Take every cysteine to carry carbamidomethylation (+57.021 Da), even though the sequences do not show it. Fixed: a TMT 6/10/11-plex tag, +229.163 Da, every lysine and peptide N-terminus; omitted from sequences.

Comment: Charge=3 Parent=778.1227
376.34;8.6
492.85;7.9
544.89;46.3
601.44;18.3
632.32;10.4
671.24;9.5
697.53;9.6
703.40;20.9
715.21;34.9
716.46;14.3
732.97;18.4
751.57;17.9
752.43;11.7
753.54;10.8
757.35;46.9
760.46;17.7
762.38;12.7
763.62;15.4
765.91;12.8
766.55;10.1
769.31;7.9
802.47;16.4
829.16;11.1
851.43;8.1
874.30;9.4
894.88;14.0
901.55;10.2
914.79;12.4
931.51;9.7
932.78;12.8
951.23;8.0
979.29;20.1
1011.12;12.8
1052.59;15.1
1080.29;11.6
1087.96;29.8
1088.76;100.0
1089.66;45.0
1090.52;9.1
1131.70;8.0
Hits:
1. TTAEAVVTEIPKEEK	99%
Modified residues: only the fixed ones
Chemical formula: C95[13C]12H181N20[15N]3O33
Monoisotopic mass: 2331.3506 Da
Intensity explained: 52%
Measured neutral mass: 2331.346 Da
Termini: one end was not made by the enzyme
Assigned peaks:
y1	376.34
y5	1088.76
y5^2+	544.89
y6^2+	601.44
y8^2+	716.46
y9^2+	765.91
y11^2+	851.43
y13^2+	951.23
b4	632.32
b5	703.40
b6	802.47
b7	901.55
b9	1131.70
b11^2+	671.24
b13^2+	914.79
b14^2+	979.29
b8-H2O^2+	492.85
y5 M+1	1089.66

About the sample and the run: This sample is of Rattus norvegicus origin. Sample details: strain: Han Wistar (RjHan:WI); time: 12 weeks on diet; diet: CDAA and CSAA animals mixed in one TMT plex. The enzyme used for digestion was trypsin. Spectra were acquired by CID fragmentation; the instrument was Orbitrap Fusion Lumos. Fragment tolerance: 0.5 m/z.